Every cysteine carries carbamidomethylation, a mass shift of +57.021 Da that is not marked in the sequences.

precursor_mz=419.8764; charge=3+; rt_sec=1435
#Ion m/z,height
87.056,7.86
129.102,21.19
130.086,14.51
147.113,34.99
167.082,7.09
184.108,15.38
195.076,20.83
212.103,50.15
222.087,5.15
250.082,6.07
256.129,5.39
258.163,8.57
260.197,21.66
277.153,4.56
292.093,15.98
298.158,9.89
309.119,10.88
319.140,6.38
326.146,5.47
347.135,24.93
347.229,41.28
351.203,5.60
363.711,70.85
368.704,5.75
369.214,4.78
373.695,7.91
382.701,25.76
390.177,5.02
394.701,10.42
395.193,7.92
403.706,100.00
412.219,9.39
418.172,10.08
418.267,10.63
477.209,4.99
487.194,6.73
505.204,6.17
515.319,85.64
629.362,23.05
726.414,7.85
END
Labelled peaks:
129.102 y(1)-H2O
130.086 y(1)-NH3
147.113 y(1)
412.219 y(7)-NH3++
Interpretation: SSDQAFM[Oxidation]TKVK
Chance of being right: 60%
Not ruled out: PNIEREENEK [10%]; anything else [30%]
Different peptides fit this precursor.
Observed mass: 1256.607 Da
Probably mixed in: NPNPASIK [z=2] - b(2) 212.103, y(2) 260.197, b(3) 326.146, y(3) 347.229, y(4) 418.267, y(5) 515.319, y(6) 629.362, y(7) 726.414

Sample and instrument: The analysed material came from Ectocarpus siliculosus. Sample details: strain: Ec32; material: histones from isolated nuclei; extract: acid-extracted histones, SDS-PAGE gel band, protease digest. Digestion protease: trypsin. Instrument = Q Exactive HF-X; fragmentation = HCD.